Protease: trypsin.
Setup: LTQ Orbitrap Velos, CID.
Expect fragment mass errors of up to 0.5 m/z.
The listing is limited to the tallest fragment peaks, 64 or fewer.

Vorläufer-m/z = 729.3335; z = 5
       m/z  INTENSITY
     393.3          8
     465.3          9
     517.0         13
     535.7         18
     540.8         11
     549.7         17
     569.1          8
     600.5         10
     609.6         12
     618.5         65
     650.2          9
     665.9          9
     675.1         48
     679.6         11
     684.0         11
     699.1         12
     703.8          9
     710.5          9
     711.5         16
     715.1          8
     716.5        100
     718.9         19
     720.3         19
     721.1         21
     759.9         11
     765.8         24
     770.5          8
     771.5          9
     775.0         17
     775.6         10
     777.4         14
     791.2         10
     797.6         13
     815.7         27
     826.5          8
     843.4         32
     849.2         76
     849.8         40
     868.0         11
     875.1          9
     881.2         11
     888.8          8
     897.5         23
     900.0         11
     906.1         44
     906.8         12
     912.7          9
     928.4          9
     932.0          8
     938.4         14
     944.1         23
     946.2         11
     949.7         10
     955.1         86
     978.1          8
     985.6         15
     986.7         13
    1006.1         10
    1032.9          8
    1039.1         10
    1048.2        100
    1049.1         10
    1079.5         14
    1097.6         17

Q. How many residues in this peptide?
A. A total of 32 residues.

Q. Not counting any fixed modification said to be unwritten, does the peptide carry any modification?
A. Modifications to report: none.

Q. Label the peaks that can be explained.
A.
770.5 y6
618.5 y10^2+
675.1 y11^2+
849.2 y22^3+
906.1 y24^3+
650.2 b6
928.4 b8
549.7 b10^2+
600.5 b11^2+
826.5 b15^2+
897.5 b17^2+
955.1 b18^2+
1048.2 b19^2+
1097.6 b20^2+

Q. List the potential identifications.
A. SGDKDFYDGLTDLSHAADWVTISNTYFHDHSK, secure, 99%